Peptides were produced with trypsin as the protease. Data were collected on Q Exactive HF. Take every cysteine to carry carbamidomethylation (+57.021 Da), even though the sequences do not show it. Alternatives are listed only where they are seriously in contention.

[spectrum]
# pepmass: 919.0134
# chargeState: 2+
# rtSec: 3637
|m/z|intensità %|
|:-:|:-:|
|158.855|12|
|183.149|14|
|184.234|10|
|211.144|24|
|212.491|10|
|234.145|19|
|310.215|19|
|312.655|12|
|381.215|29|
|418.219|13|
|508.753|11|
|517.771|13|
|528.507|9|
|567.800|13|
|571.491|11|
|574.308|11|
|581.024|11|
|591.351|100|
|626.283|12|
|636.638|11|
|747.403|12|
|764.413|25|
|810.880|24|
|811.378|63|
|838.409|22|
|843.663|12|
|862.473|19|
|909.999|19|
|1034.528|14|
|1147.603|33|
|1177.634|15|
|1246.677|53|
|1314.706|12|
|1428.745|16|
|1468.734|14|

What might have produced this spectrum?
IPVVGGHSGETIVPLFSK (almost certain, 99%)

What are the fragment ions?
a2 183.15, b2 211.14, y2 234.15, b3 310.22, y3 381.22, b11++ 517.77, b12++ 574.31, y5 591.35, y15++ 764.41, y17++ 862.47, prec-H2O++ 910.00, b11 1034.53, b12 1147.60, y11 1177.63, b13 1246.68, y12 1314.71, y14 1428.75

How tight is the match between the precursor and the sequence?
The calculated m/z equals 919.0145; accordingly, the error equals -1.2 ppm.